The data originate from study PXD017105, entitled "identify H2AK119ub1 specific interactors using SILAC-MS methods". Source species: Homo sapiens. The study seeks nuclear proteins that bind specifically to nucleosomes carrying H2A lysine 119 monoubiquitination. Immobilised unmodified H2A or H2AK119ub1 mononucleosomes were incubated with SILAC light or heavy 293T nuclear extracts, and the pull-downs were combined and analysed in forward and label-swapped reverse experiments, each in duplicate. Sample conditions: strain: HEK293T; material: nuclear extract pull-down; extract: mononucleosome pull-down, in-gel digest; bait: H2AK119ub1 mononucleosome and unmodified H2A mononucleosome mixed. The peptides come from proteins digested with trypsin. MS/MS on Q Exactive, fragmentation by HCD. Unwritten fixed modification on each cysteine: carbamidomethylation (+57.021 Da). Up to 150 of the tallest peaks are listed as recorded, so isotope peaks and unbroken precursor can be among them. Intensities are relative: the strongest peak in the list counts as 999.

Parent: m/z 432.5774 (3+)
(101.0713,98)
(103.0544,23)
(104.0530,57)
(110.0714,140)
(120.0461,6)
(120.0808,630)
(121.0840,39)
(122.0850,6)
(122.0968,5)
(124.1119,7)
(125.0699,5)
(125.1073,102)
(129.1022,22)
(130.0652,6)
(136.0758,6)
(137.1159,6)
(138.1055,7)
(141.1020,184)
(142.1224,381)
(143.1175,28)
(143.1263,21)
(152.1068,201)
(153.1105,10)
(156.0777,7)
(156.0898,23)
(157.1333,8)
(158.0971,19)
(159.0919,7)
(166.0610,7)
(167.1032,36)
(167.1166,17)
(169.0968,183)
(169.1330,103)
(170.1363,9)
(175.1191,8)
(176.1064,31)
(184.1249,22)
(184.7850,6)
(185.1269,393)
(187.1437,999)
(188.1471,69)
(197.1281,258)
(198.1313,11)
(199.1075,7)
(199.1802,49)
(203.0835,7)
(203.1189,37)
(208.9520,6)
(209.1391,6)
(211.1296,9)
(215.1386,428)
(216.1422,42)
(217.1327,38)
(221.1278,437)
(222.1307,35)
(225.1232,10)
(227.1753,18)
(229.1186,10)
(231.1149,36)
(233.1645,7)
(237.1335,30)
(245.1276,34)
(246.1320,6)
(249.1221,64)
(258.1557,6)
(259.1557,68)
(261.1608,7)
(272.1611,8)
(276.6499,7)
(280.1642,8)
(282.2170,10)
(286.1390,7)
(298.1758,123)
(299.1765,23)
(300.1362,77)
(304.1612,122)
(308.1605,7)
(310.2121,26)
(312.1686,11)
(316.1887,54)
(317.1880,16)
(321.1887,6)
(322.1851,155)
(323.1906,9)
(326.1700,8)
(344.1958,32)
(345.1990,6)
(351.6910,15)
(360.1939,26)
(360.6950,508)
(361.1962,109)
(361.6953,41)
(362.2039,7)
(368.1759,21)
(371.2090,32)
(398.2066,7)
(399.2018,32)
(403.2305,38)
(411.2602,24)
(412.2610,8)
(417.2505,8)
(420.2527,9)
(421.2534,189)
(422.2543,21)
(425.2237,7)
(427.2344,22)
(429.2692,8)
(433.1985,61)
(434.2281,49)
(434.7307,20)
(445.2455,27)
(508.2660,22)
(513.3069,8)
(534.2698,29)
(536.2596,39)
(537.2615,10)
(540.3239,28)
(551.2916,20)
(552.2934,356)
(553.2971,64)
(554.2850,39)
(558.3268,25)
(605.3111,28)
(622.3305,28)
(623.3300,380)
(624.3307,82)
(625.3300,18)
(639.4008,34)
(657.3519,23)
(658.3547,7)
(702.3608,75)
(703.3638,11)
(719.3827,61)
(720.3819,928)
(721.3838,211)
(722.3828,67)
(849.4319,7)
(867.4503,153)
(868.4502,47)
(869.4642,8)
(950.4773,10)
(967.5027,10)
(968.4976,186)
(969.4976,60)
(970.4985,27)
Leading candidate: LTITFPAMVHR[+10.0083]
Confidence: firm
Mods: a heavy SILAC label on R11 | Theoretical neutral mass: 1294.7095 Da | Intensity explained: 76% | Bonds covered: 9 of 10 | Organism: Homo sapiens | Order not fixed by the main ion series: L1-T2
Peak identities: immonium M (104.0530); immonium H (110.0714); immonium F (120.0808); immonium F isotope (121.0840); PA-CO internal (141.1020); y1-H2O (167.1166); PA internal (169.0968); y1 (185.1269); a2 (187.1437); a2 isotope (188.1471); b2-H2O (197.1281); b2-H2O isotope (198.1313); AM internal (203.0835); MV-CO internal (203.1189); VH-CO internal (209.1391); y3++ (211.1296); b2 (215.1386); b2 isotope (216.1422); FP-CO internal (217.1327); TF-CO internal (221.1278); TF-CO internal isotope (222.1307); MV internal (231.1149); VH internal (237.1335); FP internal (245.1276); FP internal isotope (246.1320); TF internal (249.1221); y4++ (276.6499); PAM internal (300.1362); b3-H2O (310.2121); y5++ (312.1686); y2 (322.1851); y2 isotope (323.1906); ITF-H2O internal (344.1958); ITF-H2O internal isotope (345.1990); y6++ (360.6950); y9+++ (361.1962); ITF internal (362.2039); MVH internal (368.1759); PAMV internal (399.2018); b4-H2O (411.2602); b4-H2O isotope (412.2610); y3 (421.2534); y3 isotope (422.2543); b4 (429.2692); y7++ (434.2281); y7++ isotope (434.7307); PAMVH internal (536.2596); PAMVH internal isotope (537.2615); y4 (552.2934); y4 isotope (553.2971); b5-H2O (558.3268); y5 (623.3300); y5 isotope (624.3307); y5 2nd isotope (625.3300); y6 (720.3819); y6 isotope (721.3838); y6 2nd isotope (722.3828); y7 (867.4503); y7 isotope (868.4502); y8 (968.4976); y8 isotope (969.4976); y8 2nd isotope (970.4985)